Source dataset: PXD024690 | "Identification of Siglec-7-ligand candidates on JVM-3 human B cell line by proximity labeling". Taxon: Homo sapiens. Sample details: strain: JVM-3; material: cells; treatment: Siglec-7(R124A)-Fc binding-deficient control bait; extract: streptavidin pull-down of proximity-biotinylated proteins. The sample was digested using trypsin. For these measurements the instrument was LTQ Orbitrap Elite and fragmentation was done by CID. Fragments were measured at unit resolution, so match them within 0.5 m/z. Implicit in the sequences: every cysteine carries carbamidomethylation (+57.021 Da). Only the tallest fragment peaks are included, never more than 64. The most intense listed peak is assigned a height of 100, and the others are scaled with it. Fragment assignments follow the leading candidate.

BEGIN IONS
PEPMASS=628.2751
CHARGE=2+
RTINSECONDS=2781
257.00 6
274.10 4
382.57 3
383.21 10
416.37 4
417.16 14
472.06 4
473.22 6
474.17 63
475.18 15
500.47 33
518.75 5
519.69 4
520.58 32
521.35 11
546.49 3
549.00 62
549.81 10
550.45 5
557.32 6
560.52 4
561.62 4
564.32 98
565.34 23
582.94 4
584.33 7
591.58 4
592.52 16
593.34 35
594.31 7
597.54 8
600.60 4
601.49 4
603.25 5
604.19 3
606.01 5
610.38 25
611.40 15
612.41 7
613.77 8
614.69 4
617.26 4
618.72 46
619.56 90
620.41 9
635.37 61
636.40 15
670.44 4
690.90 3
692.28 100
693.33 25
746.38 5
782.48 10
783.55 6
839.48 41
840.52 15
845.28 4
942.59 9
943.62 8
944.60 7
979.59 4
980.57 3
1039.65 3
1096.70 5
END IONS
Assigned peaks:
| m/z | ion |
|---|---|
| 257.00 | b2 |
| 417.16 | b3 |
| 474.17 | b4 |
| 475.18 | b4 isotope |
| 500.47 | y8(2+) |
| 564.32 | y4 |
| 565.34 | y4 isotope |
| 603.25 | b5-H2O |
| 617.26 | y5-H2O |
| 619.56 | parent-H2O(2+) |
| 635.37 | y5 |
| 636.40 | y5 isotope |
| 692.28 | b6 |
| 693.33 | b6 isotope |
| 782.48 | y6 |
| 783.55 | y6 isotope |
| 839.48 | y7 |
| 840.52 | y7 isotope |
Best match: [Formyl]-EVCGFAPYER (fairly high)
Formula: C55H78N14O18S; Monoisotopic mass: 1254.5339 Da; Matched intensity: 58%; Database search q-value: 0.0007; Source protein: Large ribosomal subunit protein eL36 (RPL36, Q9Y3U8); Residues: 46-55; Protein's organism: Homo sapiens; Precursor neutral mass: 1254.536 Da; Order taken from the database: E1-V2, P7-R10